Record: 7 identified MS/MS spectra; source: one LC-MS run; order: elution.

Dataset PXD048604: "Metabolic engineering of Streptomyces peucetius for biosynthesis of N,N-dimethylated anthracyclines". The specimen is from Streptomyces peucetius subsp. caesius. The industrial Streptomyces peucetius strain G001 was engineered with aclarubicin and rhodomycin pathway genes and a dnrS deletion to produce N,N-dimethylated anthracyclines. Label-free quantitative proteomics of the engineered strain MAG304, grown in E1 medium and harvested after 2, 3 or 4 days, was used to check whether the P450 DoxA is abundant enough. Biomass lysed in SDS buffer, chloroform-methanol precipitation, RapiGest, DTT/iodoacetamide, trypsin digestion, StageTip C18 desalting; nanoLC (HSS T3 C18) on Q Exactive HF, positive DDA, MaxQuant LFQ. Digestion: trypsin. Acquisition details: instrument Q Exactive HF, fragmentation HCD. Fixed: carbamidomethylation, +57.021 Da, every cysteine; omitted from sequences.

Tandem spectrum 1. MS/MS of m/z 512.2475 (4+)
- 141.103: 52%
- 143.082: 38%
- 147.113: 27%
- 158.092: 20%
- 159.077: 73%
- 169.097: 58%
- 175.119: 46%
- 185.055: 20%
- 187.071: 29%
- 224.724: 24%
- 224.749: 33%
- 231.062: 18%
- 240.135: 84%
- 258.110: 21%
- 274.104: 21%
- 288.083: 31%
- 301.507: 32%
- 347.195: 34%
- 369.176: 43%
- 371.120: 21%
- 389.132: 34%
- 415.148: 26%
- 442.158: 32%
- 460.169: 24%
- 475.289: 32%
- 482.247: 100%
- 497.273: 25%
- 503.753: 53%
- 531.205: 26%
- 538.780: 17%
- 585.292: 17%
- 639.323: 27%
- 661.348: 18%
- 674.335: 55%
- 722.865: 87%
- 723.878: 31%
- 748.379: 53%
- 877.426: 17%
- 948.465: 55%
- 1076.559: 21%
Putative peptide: TGDDAAAPAAEKAESADKAEK
ID confidence: 0.99
Calculated monoisotopic mass: 2044.9549 Da
Peak identities: 482.247 y14 3+; 722.865 y14 2+; 240.135 AAP internal; 159.077 b2; 169.097 AP internal; 948.465 y9; 674.335 y13 2+; 748.379 y7; 141.103 AP-CO internal; 369.176 PAAE internal; 143.082 AA internal; 389.132 b4; 347.195 y3; 442.158 b5-H2O; 475.289 y4; 288.083 GDD internal; 187.071 DA internal; 147.113 y1; 531.205 b6; 497.273 PAAEK internal; 460.169 b5; 274.104 b3; 258.110 DAA internal; 1076.559 y10; 371.120 b4-H2O; 231.062 DD internal; 661.348 y6; 538.780 y10 2+; 877.426 y8

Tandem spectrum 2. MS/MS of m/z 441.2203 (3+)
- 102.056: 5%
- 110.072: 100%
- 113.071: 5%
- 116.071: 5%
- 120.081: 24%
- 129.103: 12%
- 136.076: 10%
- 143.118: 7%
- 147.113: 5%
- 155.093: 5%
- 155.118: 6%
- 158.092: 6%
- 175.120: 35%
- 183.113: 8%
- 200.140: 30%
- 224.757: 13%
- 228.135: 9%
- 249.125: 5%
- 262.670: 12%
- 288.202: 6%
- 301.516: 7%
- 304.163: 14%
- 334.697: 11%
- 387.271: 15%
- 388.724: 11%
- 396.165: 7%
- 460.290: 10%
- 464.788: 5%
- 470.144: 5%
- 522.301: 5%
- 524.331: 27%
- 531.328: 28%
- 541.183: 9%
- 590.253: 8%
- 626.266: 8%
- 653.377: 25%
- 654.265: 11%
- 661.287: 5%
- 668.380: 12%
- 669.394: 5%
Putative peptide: HCGDALHAITAR
ID confidence: 0.99
Calculated monoisotopic mass: 1320.6357 Da
Peak identities: 110.072 H immonium; 175.120 y1; 531.328 y5; 668.380 y6; 654.265 b6; 334.697 y6 2+; 460.290 y4; 541.183 b5; 396.165 b7 2+; 158.092 y1-NH3; 470.144 b4

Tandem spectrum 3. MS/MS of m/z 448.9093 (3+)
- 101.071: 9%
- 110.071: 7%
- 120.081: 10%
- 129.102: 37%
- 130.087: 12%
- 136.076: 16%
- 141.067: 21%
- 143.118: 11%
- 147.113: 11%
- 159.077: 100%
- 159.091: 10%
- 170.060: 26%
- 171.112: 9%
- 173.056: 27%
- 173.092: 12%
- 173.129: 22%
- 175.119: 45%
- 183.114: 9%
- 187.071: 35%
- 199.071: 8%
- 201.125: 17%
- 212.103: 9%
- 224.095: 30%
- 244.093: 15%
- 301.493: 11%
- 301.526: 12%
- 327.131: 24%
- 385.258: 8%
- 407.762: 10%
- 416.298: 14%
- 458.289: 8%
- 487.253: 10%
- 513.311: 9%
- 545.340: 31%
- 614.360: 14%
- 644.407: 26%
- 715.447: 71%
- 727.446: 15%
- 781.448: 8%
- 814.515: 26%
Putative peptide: DADGATVAVEIKR
ID confidence: 0.99
Calculated monoisotopic mass: 1343.7045 Da
Peak identities: 159.077 a2; 715.447 y6; 175.119 y1; 187.071 b2; 545.340 y4; 173.056 DG internal; 644.407 y5; 814.515 y7; 173.129 TV-CO internal; 201.125 TV internal; 244.093 ADG internal; 416.298 y3; 173.092 AT internal; 143.118 VA-CO internal; 407.762 y7 2+; 513.311 y10-H2O 2+; 171.112 VA internal; 183.114 TV-H2O internal; 458.289 y8 2+

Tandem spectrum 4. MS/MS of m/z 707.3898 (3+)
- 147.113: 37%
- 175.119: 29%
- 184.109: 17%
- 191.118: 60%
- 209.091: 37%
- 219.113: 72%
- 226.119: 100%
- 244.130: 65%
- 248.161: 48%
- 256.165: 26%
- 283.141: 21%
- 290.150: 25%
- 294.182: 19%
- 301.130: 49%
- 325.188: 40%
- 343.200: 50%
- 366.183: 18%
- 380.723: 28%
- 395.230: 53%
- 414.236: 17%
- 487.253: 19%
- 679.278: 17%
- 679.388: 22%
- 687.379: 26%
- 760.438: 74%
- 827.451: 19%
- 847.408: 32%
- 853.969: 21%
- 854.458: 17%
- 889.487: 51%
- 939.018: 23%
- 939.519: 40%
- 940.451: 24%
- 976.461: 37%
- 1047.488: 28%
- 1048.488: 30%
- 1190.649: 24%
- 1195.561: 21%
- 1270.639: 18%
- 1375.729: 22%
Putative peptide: DKVAAFINAPSRNEVIFTK
ID confidence: 0.90
Calculated monoisotopic mass: 2119.1426 Da
Peak identities: 226.119 b2-H2O; 219.113 AF internal; 244.130 b2; 191.118 AF-CO internal; 395.230 y3; 889.487 y16 2+; 343.200 b3; 248.161 y2; 939.519 y17 2+ 13C; 325.188 b3-H2O; 147.113 y1; 290.150 AAF internal; 1190.649 y10; 939.018 y17 2+; 1375.729 y12; 283.141 NAP internal; 853.969 y15 2+; 854.458 b16-H2O 2+; 414.236 b4

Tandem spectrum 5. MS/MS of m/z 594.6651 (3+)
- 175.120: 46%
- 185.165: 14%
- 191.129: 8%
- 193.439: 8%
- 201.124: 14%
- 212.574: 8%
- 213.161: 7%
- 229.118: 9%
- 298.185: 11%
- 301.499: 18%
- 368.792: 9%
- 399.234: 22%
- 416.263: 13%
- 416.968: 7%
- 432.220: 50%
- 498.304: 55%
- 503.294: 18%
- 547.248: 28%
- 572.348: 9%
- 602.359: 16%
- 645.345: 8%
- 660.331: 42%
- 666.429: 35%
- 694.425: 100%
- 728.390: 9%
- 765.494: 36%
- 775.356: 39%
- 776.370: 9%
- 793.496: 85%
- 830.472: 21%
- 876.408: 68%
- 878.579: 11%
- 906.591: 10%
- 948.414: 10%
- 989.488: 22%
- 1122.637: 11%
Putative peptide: RLEVPVVLTDIDQER
ID confidence: 0.99
Calculated monoisotopic mass: 1780.9683 Da
Peak identities: 694.425 b6; 793.496 b7; 876.408 y7; 498.304 b4; 432.220 y3; 175.120 y1; 660.331 y5; 775.356 y6; 765.494 a7; 666.429 a6; 547.248 y4; 399.234 b3; 989.488 y8; 185.165 VL-CO internal; 201.124 EV-CO internal; 878.579 a8; 298.185 b5 2+; 1122.637 b10; 906.591 b8; 229.118 EV internal; 213.161 VL internal
Probably mixed in: QKPASEEAIDLVSGALR (3+, m/z 595.33): 416.263 y4; 503.294 y5; 602.359 y6; 830.472 y8

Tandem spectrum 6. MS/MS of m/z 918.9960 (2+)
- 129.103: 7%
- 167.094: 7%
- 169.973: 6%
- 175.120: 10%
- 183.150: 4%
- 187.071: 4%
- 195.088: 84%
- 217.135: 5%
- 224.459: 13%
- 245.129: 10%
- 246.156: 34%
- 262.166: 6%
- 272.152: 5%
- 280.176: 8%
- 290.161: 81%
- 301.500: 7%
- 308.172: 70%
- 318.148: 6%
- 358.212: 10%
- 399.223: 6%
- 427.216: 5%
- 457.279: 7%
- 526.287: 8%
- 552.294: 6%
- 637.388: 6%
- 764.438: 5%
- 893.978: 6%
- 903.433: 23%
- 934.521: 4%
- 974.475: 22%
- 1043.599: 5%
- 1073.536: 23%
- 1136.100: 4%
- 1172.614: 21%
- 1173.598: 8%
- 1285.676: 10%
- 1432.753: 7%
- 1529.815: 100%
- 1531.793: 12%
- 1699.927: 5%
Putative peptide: HGIPFIVVAPASTWDAR
ID confidence: 0.99
Calculated monoisotopic mass: 1835.9683 Da
Peak identities: 1529.815 y14; 195.088 b2; 290.161 b3-H2O; 308.172 b3; 246.156 y2; 1073.536 y10; 903.433 y8; 974.475 y9; 1172.614 y11; 358.212 IPF internal; 1285.676 y12; 175.120 y1; 245.129 PF internal; 280.176 a3; 167.094 a2; 457.279 PFIV internal; 1432.753 y13; 552.294 b5; 1699.927 y16; 217.135 PF-CO internal; 764.438 b7; 187.071 DA internal

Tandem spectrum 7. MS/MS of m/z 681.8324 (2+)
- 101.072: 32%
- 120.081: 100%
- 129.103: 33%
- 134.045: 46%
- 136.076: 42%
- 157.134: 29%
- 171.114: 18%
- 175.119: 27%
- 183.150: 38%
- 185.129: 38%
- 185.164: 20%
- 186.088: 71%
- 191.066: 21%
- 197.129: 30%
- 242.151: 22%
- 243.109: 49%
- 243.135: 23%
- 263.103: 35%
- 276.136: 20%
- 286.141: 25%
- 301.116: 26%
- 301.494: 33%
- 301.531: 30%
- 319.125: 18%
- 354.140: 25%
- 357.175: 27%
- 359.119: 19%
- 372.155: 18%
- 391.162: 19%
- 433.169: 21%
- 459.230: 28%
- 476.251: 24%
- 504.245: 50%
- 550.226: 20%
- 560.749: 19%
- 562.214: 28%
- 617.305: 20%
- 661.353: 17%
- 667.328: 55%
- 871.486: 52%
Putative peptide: GAFDLIALEGGQGD
ID confidence: 0.99
Calculated monoisotopic mass: 1361.6463 Da
Peak identities: 120.081 F immonium; 504.245 b5; 243.109 GGQ internal; 134.045 y1; 101.072 a2; 562.214 y6; 357.175 LEGG internal; 301.116 y3-H2O; 476.251 a5; 433.169 y5; 191.066 y2; 276.136 b3; 359.119 y4-NH3; 391.162 b4; 319.125 y3